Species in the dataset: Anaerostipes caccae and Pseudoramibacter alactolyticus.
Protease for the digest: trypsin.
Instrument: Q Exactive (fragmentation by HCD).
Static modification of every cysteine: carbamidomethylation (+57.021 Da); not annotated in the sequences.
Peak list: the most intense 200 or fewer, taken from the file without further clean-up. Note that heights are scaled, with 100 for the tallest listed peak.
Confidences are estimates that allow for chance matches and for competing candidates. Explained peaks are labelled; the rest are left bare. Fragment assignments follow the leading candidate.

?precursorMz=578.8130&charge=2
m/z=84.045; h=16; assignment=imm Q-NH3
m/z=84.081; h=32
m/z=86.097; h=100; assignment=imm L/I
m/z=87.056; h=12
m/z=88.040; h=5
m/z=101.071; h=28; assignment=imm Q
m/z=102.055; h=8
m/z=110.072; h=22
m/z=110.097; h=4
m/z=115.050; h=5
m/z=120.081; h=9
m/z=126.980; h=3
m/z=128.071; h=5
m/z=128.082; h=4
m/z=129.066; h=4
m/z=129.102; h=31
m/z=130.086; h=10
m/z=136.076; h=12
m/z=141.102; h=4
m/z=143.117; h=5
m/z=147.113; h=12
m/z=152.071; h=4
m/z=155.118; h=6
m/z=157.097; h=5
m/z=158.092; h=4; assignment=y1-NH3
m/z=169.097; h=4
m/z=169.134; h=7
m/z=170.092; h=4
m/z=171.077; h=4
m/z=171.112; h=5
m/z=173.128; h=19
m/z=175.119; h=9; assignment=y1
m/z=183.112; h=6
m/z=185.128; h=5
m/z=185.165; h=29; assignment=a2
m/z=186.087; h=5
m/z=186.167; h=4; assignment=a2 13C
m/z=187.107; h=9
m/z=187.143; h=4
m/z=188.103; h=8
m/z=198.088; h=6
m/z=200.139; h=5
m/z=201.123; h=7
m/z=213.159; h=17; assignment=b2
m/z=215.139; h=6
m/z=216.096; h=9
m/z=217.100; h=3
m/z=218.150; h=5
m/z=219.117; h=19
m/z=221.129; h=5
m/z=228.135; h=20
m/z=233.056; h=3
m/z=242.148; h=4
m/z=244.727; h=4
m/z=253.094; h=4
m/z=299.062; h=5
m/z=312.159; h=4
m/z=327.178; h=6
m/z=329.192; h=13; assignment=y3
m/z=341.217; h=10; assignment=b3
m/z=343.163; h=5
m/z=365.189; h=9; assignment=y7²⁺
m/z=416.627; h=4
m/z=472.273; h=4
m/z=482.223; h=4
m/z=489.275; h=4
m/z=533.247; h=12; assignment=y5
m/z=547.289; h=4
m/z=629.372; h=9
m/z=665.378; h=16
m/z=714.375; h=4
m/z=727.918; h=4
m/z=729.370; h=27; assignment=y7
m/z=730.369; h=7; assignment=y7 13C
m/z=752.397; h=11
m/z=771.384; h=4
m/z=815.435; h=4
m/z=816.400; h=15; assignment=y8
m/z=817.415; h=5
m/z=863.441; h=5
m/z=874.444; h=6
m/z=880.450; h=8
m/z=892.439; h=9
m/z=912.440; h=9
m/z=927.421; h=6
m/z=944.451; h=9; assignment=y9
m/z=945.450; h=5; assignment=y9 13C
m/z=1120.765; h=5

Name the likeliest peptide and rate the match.
1. IVQSPVGM(+15.99)PGR 98%

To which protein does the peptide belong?
Probable nitronate monooxygenase (HMP0721_1893, E6MIQ8, Pseudoramibacter alactolyticus), residues 266 to 276.

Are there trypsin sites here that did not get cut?
None were missed.

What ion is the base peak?
For m/z 86.097, the assignment is imm L/I: the immonium ion of leucine or isoleucine.

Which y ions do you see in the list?
y1, y3, y5, y7, y8 and y9.